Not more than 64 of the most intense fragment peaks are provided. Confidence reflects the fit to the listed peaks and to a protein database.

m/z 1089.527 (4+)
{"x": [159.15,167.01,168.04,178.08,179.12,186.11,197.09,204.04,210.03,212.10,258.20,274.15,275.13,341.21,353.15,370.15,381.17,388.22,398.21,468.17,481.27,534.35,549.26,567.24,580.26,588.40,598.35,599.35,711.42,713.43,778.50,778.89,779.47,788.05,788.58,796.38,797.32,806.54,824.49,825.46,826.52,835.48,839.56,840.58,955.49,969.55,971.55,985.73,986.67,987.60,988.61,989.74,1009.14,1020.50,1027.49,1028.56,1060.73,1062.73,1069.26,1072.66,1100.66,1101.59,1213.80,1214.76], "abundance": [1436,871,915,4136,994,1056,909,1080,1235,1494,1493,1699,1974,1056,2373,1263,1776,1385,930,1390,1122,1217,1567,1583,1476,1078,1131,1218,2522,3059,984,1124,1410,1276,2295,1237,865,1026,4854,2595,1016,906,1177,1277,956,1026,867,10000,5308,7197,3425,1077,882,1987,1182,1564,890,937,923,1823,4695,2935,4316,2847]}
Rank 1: DAGHSVSGIYLIKPENSNGPMQLWC[Carbamidomethyl]ENSLD[Carbamidomethyl]PGGWTVIQK
P(correct): 10%
Lower-ranked matches: DAGHSVSGIYLIKPE[Carbamidomethyl]NSNGPMQLWC[Carbamidomethyl]ENSLDPGGWTVIQK (10%); DAGHSVSGIYLIKPENSNGPMQLWC[Carbamidomethyl]E[Carbamidomethyl]NSLDPGGWTVIQK (10%); DAGHSVSGIYLIKPENSNGPM[Carbamidomethyl]QLWC[Carbamidomethyl]ENSLDPGGWTVIQK (5%)
Too few site-determining ions to place the modification firmly.
Peaks accounted for for the leading candidate:
- 159.15: Imm-W
- 258.20: y2-NH3
- 275.13: y2
- 381.17: b4
- 388.22: y3
- 468.17: b5
- 549.26: b6-H2O
- 567.24: b6
- 588.40: y5
- 711.42: b8
- 806.54: b9-H2O
- 824.49: b9
- 825.46: b9 13C
- 969.55: b10-H2O
- 985.73: y9
- 986.67: y9 13C
- 987.60: b10
- 988.61: b10 13C
- 1072.66: a11
- 1100.66: b11
- 1101.59: b11 13C
- 1213.80: b12
- 1214.76: b12 13C

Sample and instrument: Proteins were cut into peptides with trypsin. Tandem mass spectra were obtained by HCD. The fragment scans are low resolution (about ±0.5 m/z).